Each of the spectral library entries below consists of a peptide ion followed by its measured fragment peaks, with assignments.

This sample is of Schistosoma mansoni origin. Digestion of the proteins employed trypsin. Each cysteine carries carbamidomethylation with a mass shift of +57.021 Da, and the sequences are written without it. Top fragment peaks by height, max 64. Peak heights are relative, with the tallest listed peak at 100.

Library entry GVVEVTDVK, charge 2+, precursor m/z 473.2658
72.081  100 "immonium V"
84.045  5 "immonium E-H2O"
84.081  10 "immonium K-NH3"
86.097  56
102.055  5 "immonium E"
110.071  8
113.071  3
120.081  12
129.102  84 "a2"
131.081  5
136.075  6
139.123  12
141.065  3
143.118  12
147.113  25 "y1"
149.023  3
157.097  22 "b2"
158.090  3
159.076  5
171.112  3
173.128  5 "internal VT-CO"
175.119  9
183.112  5 "internal VT-H2O"
187.107  3
187.143  3
191.117  4
198.087  10
201.123  25 "internal VT"
211.144  5
215.138  2
216.097  4
217.082  6 "internal TD"
228.171  2 "a3"
229.118  24 "internal VE"
240.133  2
245.124  3
246.180  30 "y2"
256.165  5 "b3"
258.143  3
259.165  7
262.151  2
298.140  5 "internal VTD-H2O"
301.186  5
312.154  2
316.150  11 "internal VTD"
328.186  3 "internal VVE"
333.187  4
357.213  2
361.208  7 "y3"
387.226  2
409.171  2
427.183  5
445.193  8 "internal EVTD"
446.271  5
462.256  13 "y4"
544.259  5
547.319  12
561.323  16 "y5"
600.346  4
618.356  30
672.358  4 "y6-H2O"
690.366  15 "y6"
788.462  6
789.439  8 "y7"
Confidence: secure, 99%

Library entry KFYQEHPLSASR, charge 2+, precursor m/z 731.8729
101.070  18 "immonium Q"
102.055  12 "immonium E"
110.071  51 "immonium H"
112.087  10 "immonium R-NH3"
116.071  8
120.081  26 "immonium F"
129.066  9
129.102  100
130.086  26
133.043  14
136.075  31 "immonium Y"
147.076  8
147.112  43
155.081  10
171.076  17
173.127  13
175.119  59 "y1"
185.092  11
189.087  9
201.123  21
202.082  8
217.081  8
226.118  11
234.091  9
234.144  15
244.165  19
284.123  14
285.143  14
288.203  21
299.140  13
315.167  15
327.650  13
355.169  10
369.169  21
375.168  8
378.176  21
420.223  17 "y4"
431.260  9
460.211  10
565.899  9
583.291  13
609.836  15
627.590  11
630.357  62 "y6"
641.783  11
642.750  9
644.252  8
650.215  12
670.123  15
679.586  11
694.893  11
767.416  35 "y7"
837.321  11
856.400  9
874.412  12
897.450  8
902.461  20
959.470  12
973.499  29
1017.477  12
1024.515  8 "y9"
1030.598  16
1187.570  17 "y10"
1223.567  10
Confidence: secure, 99%